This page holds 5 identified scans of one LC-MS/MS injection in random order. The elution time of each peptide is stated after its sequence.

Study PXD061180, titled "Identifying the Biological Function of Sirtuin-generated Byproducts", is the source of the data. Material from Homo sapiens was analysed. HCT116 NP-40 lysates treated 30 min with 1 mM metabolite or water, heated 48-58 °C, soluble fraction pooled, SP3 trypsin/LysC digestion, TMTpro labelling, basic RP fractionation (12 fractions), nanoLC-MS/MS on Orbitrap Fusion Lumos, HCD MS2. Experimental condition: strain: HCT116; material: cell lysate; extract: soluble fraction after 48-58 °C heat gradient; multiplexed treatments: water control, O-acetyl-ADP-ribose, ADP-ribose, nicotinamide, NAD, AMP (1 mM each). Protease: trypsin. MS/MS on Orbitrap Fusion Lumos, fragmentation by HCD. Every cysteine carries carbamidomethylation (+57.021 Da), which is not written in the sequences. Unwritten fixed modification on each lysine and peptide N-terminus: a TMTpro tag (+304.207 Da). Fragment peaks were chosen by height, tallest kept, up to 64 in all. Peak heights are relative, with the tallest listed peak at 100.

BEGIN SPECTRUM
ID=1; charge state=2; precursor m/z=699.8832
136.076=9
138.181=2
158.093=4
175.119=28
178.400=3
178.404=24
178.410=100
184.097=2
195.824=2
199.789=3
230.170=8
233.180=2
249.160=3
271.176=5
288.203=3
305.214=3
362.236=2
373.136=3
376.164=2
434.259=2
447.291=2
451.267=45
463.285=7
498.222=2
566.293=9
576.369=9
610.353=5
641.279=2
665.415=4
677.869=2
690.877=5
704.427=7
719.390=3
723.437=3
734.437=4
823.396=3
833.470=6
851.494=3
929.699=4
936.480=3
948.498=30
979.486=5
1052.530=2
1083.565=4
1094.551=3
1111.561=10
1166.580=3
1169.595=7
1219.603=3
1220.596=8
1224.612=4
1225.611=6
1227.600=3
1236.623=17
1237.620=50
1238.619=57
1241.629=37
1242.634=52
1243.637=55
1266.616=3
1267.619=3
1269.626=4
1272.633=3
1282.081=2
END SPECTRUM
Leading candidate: GTIQEDYLR
Probability correct: 99%
Peak assignments: 175.119 = y1 +R | 288.203 = y2 +L | 451.267 = y3 +Y | 566.293 = y4 +D | 823.396 = y6 +QE | 936.480 = y7 +I | 362.236 = b1 +G | 463.285 = b2 +T | 576.369 = b3 +I | 704.427 = b4 +Q | 833.470 = b5 +E | 948.498 = b6 +D | 1111.561 = b7 +Y | 158.093 = y1-NH3 | 271.176 = y2-NH3 | 1083.565 = a7 | 690.877 = parent-H2O++ | 373.136 = internal QED | 136.076 = immonium Y | 305.214 = cleaved tag
Elution time: 20.6 minutes

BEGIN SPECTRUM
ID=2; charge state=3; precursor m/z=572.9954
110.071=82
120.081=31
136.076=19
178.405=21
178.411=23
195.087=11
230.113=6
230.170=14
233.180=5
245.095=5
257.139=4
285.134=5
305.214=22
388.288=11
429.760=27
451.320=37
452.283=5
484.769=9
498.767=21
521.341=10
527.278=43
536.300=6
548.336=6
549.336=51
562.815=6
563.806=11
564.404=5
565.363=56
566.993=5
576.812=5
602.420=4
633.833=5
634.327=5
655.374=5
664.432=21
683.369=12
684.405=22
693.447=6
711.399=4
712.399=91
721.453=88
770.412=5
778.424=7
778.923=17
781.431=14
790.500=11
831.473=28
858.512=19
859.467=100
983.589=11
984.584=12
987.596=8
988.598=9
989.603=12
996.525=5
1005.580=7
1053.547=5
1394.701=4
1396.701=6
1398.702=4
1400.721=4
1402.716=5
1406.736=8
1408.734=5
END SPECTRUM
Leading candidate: PFYFHGVNK
Probability correct: 99%
Peak assignments: 451.320 = y1 +K | 565.363 = y2 +N | 664.432 = y3 +V | 721.453 = y4 +G | 858.512 = y5 +H | 429.760 = y5++ | 1005.580 = y6 +F | 549.336 = b2 +PF | 712.399 = b3 +Y | 859.467 = b4 +F | 996.525 = b5 +H | 498.767 = b5++ | 1053.547 = b6 +G | 527.278 = b6++ | 576.812 = b7++ +V | 633.833 = b8++ +N | 548.336 = y2-NH3 | 521.341 = a2 | 684.405 = a3 | 831.473 = a4 | 566.993 = parent-H2O+++ | 195.087 = internal HG | 257.139 = internal FH-CO | 285.134 = internal FH | 110.071 = immonium H | 120.081 = immonium F | 136.076 = immonium Y | 305.214 = cleaved tag
Elution time: 38.7 minutes

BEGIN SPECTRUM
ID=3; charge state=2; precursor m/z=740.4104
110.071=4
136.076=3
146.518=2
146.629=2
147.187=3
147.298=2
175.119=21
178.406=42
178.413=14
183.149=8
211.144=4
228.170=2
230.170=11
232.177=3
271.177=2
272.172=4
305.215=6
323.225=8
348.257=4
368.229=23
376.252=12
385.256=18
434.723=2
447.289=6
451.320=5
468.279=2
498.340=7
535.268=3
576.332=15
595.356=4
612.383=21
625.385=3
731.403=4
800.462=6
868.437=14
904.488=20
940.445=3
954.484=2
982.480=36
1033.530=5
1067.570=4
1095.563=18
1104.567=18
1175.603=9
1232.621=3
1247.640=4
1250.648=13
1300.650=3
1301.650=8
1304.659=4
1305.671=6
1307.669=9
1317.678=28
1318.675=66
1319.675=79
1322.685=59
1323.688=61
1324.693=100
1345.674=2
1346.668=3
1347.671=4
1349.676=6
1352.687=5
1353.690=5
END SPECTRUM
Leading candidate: AAEYENIPIR
Probability correct: 99%
Peak assignments: 175.119 = y1 +R | 385.256 = y3 +PI | 498.340 = y4 +I | 612.383 = y5 +N | 904.488 = y7 +YE | 1033.530 = y8 +E | 1104.567 = y9 +A | 376.252 = b1 +A | 447.289 = b2 +A | 576.332 = b3 +E | 868.437 = b5 +YE | 982.480 = b6 +N | 1095.563 = b7 +I | 271.177 = y2-NH3 | 368.229 = y3-NH3 | 595.356 = y5-NH3 | 348.257 = a1 | 954.484 = a6 | 1067.570 = a7 | 731.403 = parent-H2O++ | 136.076 = immonium Y | 305.215 = cleaved tag
Elution time: 27.3 minutes

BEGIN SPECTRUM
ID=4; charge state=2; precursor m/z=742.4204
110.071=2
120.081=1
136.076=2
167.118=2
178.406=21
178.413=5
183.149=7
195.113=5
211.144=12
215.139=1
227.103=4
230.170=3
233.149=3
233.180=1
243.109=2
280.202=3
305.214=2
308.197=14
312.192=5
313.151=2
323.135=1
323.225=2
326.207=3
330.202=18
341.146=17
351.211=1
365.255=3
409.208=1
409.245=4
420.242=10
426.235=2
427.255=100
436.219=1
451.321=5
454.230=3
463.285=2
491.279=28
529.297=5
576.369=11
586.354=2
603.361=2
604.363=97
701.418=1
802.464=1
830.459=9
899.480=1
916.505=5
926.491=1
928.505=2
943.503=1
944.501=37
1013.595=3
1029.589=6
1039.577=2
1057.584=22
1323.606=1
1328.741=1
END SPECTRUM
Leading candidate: DAIPENLPPLT
Probability correct: 99%
Peak assignments: 233.149 = y2 +LT | 330.202 = y3 +P | 427.255 = y4 +P | 420.242 = b1 +D | 491.279 = b2 +A | 604.363 = b3 +I | 701.418 = b4 +P | 830.459 = b5 +E | 944.501 = b6 +N | 1057.584 = b7 +L | 215.139 = y2-H2O | 312.192 = y3-H2O | 409.245 = y4-H2O | 586.354 = b3-H2O | 926.491 = b6-H2O | 1039.577 = b7-H2O | 463.285 = a2 | 576.369 = a3 | 802.464 = a5 | 916.505 = a6 | 1029.589 = a7 | 167.118 = internal PP-CO | 183.149 = internal IP-CO | 195.113 = internal PP | 211.144 = internal IP | 227.103 = internal PE | 308.197 = internal LPP | 323.135 = internal PEN-H2O | 341.146 = internal PEN | 454.230 = internal IPEN | 305.214 = cleaved tag
Elution time: 70.7 minutes

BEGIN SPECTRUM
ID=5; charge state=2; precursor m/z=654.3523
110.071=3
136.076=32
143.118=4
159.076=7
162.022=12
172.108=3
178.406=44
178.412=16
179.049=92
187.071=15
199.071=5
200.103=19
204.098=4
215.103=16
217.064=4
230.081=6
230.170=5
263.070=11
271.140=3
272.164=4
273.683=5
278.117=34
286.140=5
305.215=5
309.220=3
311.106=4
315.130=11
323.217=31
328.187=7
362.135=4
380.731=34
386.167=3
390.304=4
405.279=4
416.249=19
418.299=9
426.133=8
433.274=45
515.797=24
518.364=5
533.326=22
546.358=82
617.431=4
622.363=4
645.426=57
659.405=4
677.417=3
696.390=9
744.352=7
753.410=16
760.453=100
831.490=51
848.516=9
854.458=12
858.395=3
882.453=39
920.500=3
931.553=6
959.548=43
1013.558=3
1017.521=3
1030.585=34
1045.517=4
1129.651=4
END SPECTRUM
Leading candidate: QIVDAQAVC
Probability correct: 99%
Peak assignments: 179.049 = y1 +C | 278.117 = y2 +V | 433.274 = b1 +Q | 546.358 = b2 +I | 645.426 = b3 +V | 760.453 = b4 +D | 831.490 = b5 +A | 959.548 = b6 +Q | 1030.585 = b7 +A | 1129.651 = b8 +V | 858.395 = y8-NH3 | 1013.558 = b7-NH3 | 405.279 = a1 | 518.364 = a2 | 617.431 = a3 | 931.553 = a6 | 159.076 = internal DA-CO | 172.108 = internal AQ-CO | 187.071 = internal DA | 200.103 = internal AQ | 215.103 = internal VD | 271.140 = internal AQA | 286.140 = internal VDA | 315.130 = internal DAQ | 328.187 = internal IVD | 386.167 = internal DAQA | 305.215 = cleaved tag
Elution time: 25.4 minutes